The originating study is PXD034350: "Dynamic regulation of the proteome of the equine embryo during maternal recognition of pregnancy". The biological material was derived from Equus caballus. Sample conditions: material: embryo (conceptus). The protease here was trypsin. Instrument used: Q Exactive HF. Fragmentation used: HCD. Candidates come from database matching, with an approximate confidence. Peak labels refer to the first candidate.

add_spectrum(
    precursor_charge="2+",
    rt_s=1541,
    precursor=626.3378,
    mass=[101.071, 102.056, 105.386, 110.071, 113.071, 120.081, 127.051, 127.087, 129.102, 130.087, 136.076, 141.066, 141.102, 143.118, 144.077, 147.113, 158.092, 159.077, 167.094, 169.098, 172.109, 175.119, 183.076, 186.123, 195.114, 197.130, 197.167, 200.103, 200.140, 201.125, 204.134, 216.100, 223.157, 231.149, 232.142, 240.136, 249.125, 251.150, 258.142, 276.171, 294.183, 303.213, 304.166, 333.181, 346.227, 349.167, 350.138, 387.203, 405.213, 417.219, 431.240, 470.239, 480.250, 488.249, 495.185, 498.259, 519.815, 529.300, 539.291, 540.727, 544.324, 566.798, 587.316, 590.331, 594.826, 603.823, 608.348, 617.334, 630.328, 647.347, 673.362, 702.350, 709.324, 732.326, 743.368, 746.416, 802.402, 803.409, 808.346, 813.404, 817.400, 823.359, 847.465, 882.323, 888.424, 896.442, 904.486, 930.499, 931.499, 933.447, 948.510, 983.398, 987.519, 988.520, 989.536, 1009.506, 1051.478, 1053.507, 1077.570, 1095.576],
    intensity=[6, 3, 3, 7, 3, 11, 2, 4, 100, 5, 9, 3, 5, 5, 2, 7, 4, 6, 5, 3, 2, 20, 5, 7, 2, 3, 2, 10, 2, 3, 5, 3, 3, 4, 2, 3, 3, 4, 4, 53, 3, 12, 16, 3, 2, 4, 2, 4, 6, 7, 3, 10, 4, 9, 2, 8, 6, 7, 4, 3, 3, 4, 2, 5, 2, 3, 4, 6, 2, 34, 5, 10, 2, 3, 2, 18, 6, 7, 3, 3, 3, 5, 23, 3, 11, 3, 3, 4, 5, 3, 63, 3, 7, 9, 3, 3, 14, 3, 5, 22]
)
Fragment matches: 175.12 -> y1 +R, 303.21 -> y2 +K, 590.33 -> y5 +SAE, 647.35 -> y6 +G, 746.42 -> y7 +V, 847.47 -> y8 +T, 948.51 -> y9 +T, 1095.58 -> y10 +F, 304.17 -> b2 +[Carbamidomethyl]-VF, 405.21 -> b3 +T, 158.09 -> y1-NH3, 930.50 -> y9-H2O, 387.20 -> b3-H2O, 488.25 -> b4-H2O, 587.32 -> b5-H2O, 802.40 -> b8-H2O, 129.10 -> a1, 276.17 -> a2, 617.33 -> precursor-H2O++, 141.07 -> internal SA-H2O, 159.08 -> internal SA, 201.13 -> internal TV, 216.10 -> internal GSA, 240.14 -> internal EK-H2O, 249.13 -> internal FT, 258.14 -> internal EK, 102.06 -> Imm-E, 120.08 -> Imm-F
Match: [Carbamidomethyl]-VFTTVGSAEKR
Estimated confidence: 0.75
Alternative assignments: anything else 0.25
Neutral mass: 1250.661 Da